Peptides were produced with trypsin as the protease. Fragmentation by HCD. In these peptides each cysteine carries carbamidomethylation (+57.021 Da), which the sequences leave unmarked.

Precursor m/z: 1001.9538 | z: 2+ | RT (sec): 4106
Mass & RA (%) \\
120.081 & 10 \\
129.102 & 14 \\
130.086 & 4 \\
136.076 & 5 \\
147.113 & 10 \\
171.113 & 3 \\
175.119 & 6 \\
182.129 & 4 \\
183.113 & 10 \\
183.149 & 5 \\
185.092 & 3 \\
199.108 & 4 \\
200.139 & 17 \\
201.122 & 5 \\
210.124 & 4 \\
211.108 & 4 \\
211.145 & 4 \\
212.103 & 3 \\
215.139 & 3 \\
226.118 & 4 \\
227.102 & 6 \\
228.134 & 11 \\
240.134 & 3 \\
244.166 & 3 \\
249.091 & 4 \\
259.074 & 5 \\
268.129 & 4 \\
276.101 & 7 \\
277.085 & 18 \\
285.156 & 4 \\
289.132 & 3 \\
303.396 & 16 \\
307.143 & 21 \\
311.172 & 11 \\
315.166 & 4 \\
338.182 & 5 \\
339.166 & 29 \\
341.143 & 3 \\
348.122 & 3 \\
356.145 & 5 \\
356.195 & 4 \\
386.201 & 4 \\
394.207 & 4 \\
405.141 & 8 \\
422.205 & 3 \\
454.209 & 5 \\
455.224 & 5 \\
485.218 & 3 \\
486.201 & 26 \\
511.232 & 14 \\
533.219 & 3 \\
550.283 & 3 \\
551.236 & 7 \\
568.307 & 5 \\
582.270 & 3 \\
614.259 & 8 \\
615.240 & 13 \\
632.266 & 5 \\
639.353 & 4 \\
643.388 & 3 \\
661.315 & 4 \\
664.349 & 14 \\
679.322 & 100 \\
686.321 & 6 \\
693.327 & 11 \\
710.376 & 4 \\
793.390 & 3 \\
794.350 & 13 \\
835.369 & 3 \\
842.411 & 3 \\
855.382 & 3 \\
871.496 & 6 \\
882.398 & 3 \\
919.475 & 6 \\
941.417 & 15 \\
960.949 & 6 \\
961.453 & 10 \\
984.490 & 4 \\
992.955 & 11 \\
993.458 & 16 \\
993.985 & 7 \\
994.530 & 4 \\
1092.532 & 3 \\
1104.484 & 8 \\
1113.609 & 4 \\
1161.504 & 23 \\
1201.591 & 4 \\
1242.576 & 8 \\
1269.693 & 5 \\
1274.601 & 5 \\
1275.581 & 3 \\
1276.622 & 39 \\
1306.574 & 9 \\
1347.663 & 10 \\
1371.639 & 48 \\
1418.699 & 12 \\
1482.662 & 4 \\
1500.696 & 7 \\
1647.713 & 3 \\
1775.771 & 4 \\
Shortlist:
1. QVGAM[Oxidation]EPLGYFDPAGFCK, probability 99%
Elemental formula: C90H131N21O27S2 | Calculated monoisotopic mass: 2001.8965 Da | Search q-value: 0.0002 | Neutral mass: 2001.893 Da | Order not fixed by the main ion series: Q1-V2
Fragment annotation:
147.113: y1
307.143: y2
454.209: y3
511.232: y4
582.270: y5
679.322: y6
794.350: y7
941.417: y8
1104.484: y9
1161.504: y10
1274.601: y11
1371.639: y12
686.321: y12(2+)
1500.696: y13
1647.713: y14
1775.771: y16
228.134: b2
285.156: b3
356.195: b4
632.266: b6
842.411: b8
129.102: y1-H2O
130.086: y1-NH3
289.132: y2-H2O
1482.662: y13-H2O
210.124: b2-H2O
211.108: b2-NH3
268.129: b3-NH3
338.182: b4-H2O
339.166: b4-NH3
485.218: b5-H2O
486.201: b5-NH3
614.259: b6-H2O
615.240: b6-NH3
882.398: b9-NH3
1306.574: b12-H2O
200.139: a2
992.955: p-H2O(2+)
171.113: LG internal
183.149: PL-CO internal
199.108: EP-CO internal
211.145: PL internal
226.118: PAG internal
227.102: EP internal
249.091: M[Oxidation]E-CO internal
259.074: M[Oxidation]E-H2O internal
276.101: GAM[Oxidation] internal
277.085: M[Oxidation]E internal
341.143: DPAG internal
348.122: AM[Oxidation]E internal
405.141: GAM[Oxidation]E internal
533.219: PAGFC internal
693.327: PLGYFD internal
120.081: Imm-F
136.076: Imm-Y
993.458: p-H2O(2+) M+1